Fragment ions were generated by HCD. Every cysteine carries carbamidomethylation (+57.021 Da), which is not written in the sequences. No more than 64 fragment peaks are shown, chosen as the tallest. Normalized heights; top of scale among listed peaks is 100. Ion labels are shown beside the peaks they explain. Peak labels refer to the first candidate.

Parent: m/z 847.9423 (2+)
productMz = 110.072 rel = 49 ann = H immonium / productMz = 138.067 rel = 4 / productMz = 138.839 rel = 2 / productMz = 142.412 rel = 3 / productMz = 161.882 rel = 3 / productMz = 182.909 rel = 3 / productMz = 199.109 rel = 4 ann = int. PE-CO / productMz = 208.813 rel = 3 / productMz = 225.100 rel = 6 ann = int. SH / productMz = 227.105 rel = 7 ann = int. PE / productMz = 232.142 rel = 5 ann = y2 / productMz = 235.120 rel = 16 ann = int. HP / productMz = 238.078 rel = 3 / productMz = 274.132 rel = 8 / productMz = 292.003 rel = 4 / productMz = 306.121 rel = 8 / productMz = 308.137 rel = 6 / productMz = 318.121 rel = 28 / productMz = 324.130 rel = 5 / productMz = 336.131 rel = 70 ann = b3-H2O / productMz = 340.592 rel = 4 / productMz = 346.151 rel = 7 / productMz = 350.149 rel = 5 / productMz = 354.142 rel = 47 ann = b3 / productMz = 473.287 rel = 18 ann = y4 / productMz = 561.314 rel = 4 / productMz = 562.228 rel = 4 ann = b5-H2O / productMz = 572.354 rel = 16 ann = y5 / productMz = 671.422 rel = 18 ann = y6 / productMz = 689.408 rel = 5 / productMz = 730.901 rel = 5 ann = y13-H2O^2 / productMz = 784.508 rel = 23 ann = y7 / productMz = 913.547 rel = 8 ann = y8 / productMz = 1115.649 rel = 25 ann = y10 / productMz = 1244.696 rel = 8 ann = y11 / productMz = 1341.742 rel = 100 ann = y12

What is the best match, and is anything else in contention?
ESHPETTELVVLQGR, probability 0.99

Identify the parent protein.
Guanine nucleotide-binding protein-like 1 (GNL1, P36915), residues 531 to 545.

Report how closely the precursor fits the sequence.
The calculated m/z equals 847.9390; accordingly, the error equals +3.9 ppm.

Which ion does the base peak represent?
Ion: y12. m/z: 1341.742. Corresponds to the last 12 residues (PETTELVVLQGR), charge 1+.

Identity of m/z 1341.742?
The signal at m/z 1341.742 corresponds to y12, namely the last 12 residues (PETTELVVLQGR), charge 1+.